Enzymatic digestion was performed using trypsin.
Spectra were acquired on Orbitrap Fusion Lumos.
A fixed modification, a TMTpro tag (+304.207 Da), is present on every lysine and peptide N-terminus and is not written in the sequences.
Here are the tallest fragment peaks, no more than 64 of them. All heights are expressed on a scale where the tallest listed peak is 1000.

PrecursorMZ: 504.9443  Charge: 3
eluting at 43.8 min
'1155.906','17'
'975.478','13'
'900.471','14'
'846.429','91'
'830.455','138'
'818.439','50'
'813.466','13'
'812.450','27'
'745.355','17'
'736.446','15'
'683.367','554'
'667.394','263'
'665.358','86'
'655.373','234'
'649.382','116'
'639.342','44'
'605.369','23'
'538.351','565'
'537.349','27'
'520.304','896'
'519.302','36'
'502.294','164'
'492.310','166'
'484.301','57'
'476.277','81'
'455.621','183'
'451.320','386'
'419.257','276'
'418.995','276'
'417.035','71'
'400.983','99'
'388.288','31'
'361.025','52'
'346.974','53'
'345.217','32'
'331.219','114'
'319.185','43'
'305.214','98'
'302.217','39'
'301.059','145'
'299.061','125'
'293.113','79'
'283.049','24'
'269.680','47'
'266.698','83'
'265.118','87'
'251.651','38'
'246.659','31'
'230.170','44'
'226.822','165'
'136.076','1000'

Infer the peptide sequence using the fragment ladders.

The precursor has m/z 504.9443 and charge 3+, which gives a neutral mass of 1511.811 Da.

Reading the y ions from the C-terminus, with water plus a proton (19.018) as the start:
y1 451.320: +432.302 = K(+304.21)
y2 538.351: +87.031 = S
y3 667.394: +129.043 = E
y4 830.455: +163.061 = Y
Taking the last y ion from MH+ leaves 682.36 = a stretch that the mass alone does not identify

b ladder, read from the N-terminal end, beginning with a proton (1.007):
b1 419.257: +418.250 = N with the terminal +304.21
b2 520.304: +101.047 = T
b3 683.367: +163.063 = Y
b4 846.429: +163.062 = Y
b5 975.478: +129.049 = E
Final b -> MH+ less water: 519.33 = a gap that could be K(+304.21) + S

Record: peptide NTYYESK, matched; mass 1511.812 Da, calculated.

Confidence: secure
Ion assignments: 136.076 is Imm-Y, 265.118 is int(TY), 269.680 is y2^2+, 293.113 is int(YE), 305.214 is whole tag, 419.257 is b1, 451.320 is y1, 492.310 is a2, 502.294 is b2-18, 520.304 is b2, 538.351 is y2, 649.382 is y3-18, 655.373 is a3, 665.358 is b3-18, 667.394 is y3, 683.367 is b3, 812.450 is y4-18, 818.439 is a4, 830.455 is y4, 846.429 is b4, 975.478 is b5